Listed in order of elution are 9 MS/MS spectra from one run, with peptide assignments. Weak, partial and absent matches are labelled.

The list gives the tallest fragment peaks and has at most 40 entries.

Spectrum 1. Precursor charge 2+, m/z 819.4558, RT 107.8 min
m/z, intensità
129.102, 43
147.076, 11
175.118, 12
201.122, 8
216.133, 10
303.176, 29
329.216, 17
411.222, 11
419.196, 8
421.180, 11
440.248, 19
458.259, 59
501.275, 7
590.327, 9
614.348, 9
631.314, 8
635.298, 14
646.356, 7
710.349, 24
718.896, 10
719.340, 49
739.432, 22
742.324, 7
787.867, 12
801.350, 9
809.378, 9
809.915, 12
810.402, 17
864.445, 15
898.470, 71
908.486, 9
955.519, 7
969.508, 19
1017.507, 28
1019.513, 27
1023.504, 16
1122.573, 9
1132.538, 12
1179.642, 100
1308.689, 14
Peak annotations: 175.118 -> y(1), 201.122 -> b(2), 216.133 -> internal SK, 303.176 -> y(2), 329.216 -> b(3), 411.222 -> internal EPLA, 440.248 -> b(4)-H2O, 458.259 -> b(4), 590.327 -> y(12)^2, 631.314 -> y(6), 718.896 -> y(14)^2, 739.432 -> b(7), 898.470 -> y(9), 969.508 -> y(10), 1179.642 -> y(12), 1308.689 -> y(13)
Putative peptide: LSKEPLAPAVVGGDQR with an M+1 precursor (0.99)
Formula: C71H121N21O23

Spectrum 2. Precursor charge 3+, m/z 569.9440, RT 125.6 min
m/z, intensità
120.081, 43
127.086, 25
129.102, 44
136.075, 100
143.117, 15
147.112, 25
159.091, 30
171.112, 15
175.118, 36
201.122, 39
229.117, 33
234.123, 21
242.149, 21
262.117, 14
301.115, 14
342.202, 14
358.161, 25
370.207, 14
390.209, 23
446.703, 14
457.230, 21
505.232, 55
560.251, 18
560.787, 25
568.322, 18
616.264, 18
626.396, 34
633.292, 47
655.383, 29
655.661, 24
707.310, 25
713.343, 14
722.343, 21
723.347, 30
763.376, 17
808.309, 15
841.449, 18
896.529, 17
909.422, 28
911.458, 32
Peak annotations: 120.081 -> imm. F, 136.075 -> imm. Y, 175.118 -> y(1), 390.209 -> y(3), 457.230 -> internal LVDE, 505.232 -> y(4), 568.322 -> b(5), 616.264 -> y(5)-NH3, 633.292 -> y(5), 911.458 -> b(8)
Putative peptide: FAHVLVDEYQDTNR with an M+1 precursor (0.90)
Formula: C75H111N21O25

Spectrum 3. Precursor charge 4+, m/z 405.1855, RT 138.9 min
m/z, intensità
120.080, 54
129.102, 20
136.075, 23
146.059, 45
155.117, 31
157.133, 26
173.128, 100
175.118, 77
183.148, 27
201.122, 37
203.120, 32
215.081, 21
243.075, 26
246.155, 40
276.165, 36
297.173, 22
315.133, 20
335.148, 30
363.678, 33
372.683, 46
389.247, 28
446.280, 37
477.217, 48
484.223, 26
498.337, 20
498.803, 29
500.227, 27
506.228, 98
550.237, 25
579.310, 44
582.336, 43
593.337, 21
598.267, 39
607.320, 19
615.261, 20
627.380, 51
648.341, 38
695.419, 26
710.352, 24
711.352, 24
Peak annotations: 175.118 -> y(1), 335.148 -> y(2), 550.237 -> y(4), 615.261 -> y(10)^2
Putative peptide: TSSLVISNLDNTC[Carbamidomethyl]R + a calcium ion in place of two protons (+37.947 Da) (site open) (0.40)

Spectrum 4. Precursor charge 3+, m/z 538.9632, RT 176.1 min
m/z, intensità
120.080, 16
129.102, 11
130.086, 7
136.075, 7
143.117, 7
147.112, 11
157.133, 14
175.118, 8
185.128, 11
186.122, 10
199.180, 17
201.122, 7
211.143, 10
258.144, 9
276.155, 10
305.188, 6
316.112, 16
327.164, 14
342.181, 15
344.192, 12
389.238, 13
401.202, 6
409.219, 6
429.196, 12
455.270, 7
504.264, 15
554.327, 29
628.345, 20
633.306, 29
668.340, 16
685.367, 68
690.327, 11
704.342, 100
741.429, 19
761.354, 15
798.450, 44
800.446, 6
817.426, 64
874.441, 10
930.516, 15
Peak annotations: 129.102 -> y(1)-H2O, 130.086 -> y(1)-NH3, 147.112 -> y(1), 157.133 -> internal IA-CO, 185.128 -> internal IA, 186.122 -> internal GK, 211.143 -> internal PL, 258.144 -> y(2)-H2O, 276.155 -> y(2), 316.112 -> internal AED, 327.164 -> b(3)-NH3, 342.181 -> internal PLM, 344.192 -> b(3), 389.238 -> y(3), 409.219 -> y(7)^2, 429.196 -> internal IAED, 455.270 -> internal PLMI, 504.264 -> y(4), 554.327 -> b(5), 633.306 -> y(5), 668.340 -> b(6)-NH3, 685.367 -> b(6), 704.342 -> y(6), 798.450 -> b(7), 817.426 -> y(7), 930.516 -> y(8)
Putative peptide: [Carbamidomethyl]-TGKPLMIIAEDIEK (0.40) or TGK[Carbamidomethyl]PLMIIAEDIEK (0.30)

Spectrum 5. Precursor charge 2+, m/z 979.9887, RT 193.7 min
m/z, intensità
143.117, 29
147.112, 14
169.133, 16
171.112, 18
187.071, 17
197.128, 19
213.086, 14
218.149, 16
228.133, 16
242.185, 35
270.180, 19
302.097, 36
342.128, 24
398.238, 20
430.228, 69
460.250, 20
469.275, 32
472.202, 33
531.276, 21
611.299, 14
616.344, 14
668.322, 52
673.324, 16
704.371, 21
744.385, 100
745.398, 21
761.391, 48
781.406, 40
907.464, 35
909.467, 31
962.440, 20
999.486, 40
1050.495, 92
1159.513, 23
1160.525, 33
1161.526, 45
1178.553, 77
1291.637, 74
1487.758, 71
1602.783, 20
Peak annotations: 143.117 -> a(2), 147.112 -> y(1), 169.133 -> internal PV-CO, 171.112 -> b(2), 187.071 -> internal GE, 197.128 -> internal PV, 213.086 -> internal DP, 218.149 -> y(2), 228.133 -> b(3), 302.097 -> internal GED, 342.128 -> internal EDP, 460.250 -> y(4), 472.202 -> b(5), 668.322 -> b(7), 704.371 -> y(6), 744.385 -> y(13)^2, 761.391 -> y(7), 781.406 -> b(8), 909.467 -> b(9), 962.440 -> y(8)-NH3, 1050.495 -> y(9), 1161.526 -> y(10)-NH3, 1178.553 -> y(10), 1291.637 -> y(11), 1487.758 -> y(13), 1602.783 -> y(14)
Putative peptide: GIGEDPVLQAW[Dioxidation]GPFNQAK (0.90)
Formula: C88H131N23O28
Precursor error: +4.8 ppm

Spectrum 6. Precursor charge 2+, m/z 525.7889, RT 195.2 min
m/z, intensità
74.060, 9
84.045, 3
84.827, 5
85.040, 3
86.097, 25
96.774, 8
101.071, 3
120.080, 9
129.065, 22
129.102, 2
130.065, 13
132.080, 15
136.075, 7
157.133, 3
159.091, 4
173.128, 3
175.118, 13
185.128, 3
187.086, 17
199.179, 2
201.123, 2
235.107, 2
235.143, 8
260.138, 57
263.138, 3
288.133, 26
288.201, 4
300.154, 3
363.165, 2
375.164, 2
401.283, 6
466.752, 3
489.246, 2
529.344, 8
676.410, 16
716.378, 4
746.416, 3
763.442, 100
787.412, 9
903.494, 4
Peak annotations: 74.060 -> a(1), 84.045 -> imm. Q-NH3, 86.097 -> imm. L/I, 101.071 -> imm. Q, 120.080 -> imm. F, 159.091 -> imm. W, 175.118 -> y(1), 235.107 -> internal SF, 260.138 -> a(2), 288.133 -> b(2), 288.201 -> y(2), 363.165 -> internal SFQ, 375.164 -> b(3), 401.283 -> y(3), 466.752 -> y(7)-NH3^2, 529.344 -> y(4), 676.410 -> y(5), 746.416 -> y(6)-NH3, 763.442 -> y(6)
Putative peptide: TWSFQLLR (0.99)
Formula: C50H75N13O12
Precursor error: -2.4 ppm

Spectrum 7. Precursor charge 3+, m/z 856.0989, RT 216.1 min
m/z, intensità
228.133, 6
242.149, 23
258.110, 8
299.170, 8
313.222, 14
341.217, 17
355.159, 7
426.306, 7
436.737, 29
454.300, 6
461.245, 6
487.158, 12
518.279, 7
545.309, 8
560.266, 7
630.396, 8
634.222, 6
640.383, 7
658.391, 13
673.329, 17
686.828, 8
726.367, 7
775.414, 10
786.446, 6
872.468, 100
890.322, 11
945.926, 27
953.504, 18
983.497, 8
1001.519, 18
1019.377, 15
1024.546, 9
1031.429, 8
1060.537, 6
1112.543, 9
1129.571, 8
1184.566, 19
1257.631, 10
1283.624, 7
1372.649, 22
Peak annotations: 560.266 -> b(5), 786.446 -> b(7), 953.504 -> y(9), 1024.546 -> y(10), 1060.537 -> y(20)^2, 1184.566 -> y(11), 1283.624 -> y(12)
Putative peptide: LDM[Oxidation]ALLLAPEQ[Deamidated]AVC[Carbamidomethyl]AGSFTTSVVR (0.70) or LDM[Oxidation]ALLLAPEQAVC[Carbamidomethyl]AGSFTTSVVR with an M+1 precursor (0.20)

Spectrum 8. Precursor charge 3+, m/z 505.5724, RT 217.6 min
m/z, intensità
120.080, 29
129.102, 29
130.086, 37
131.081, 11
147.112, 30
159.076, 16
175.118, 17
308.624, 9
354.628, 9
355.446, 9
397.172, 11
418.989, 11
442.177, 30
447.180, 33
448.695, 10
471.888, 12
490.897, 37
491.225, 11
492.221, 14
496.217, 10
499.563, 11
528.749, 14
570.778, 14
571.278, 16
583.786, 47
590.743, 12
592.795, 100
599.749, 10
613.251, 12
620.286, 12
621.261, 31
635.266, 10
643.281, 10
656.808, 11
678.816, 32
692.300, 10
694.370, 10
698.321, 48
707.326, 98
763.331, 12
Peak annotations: 120.080 -> imm. F, 129.102 -> y(1)-H2O, 130.086 -> y(1)-NH3, 131.081 -> a(2), 147.112 -> y(1), 159.076 -> b(2), 471.888 -> y(13)^3, 499.563 -> precursor-H2O^3, 583.786 -> y(10)-H2O^2, 592.795 -> y(10)^2, 678.816 -> y(12)^2, 694.370 -> y(6), 698.321 -> y(13)-H2O^2, 707.326 -> y(13)^2
Putative peptide: TGGDPLELFETAVK with a calcium ion in place of two protons (+37.947 Da); the site is not settled (0.40)

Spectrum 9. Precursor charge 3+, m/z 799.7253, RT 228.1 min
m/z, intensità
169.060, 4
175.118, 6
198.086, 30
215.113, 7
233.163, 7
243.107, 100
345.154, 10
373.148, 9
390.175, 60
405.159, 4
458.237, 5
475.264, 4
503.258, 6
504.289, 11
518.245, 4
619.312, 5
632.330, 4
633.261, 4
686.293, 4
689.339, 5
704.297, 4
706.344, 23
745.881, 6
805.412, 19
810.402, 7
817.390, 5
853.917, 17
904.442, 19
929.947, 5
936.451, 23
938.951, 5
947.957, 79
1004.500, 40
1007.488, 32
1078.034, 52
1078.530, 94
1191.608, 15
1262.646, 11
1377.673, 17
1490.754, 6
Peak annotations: 175.118 -> y(1), 215.113 -> a(2), 243.107 -> b(2), 373.148 -> b(3)-NH3, 390.175 -> b(3), 405.159 -> internal STSE, 475.264 -> a(4), 503.258 -> b(4), 504.289 -> y(4), 619.312 -> y(5), 689.339 -> y(13)^2, 706.344 -> y(6), 745.881 -> y(14)^2, 805.412 -> y(7), 810.402 -> y(15)^2, 853.917 -> y(16)^2, 904.442 -> y(17)^2, 936.451 -> y(8), 938.951 -> y(18)-H2O^2, 947.957 -> y(18)^2, 1004.500 -> y(19)^2, 1007.488 -> y(9), 1078.034 -> y(20)^2, 1078.530 -> y(10), 1191.608 -> y(11), 1262.646 -> y(12), 1377.673 -> y(13), 1490.754 -> y(14)
Putative peptide: [Carbamidomethyl]-GQFISTSEIDALAAMVSDSNKR (0.65)

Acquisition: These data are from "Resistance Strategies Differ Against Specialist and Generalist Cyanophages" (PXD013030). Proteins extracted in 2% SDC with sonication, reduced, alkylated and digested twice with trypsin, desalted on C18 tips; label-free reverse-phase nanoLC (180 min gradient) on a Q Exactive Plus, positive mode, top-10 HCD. Sample conditions: organism: Synechococcus; treatment: cyanophage infection. Enzymatic digestion was performed using trypsin. Fragmented using HCD.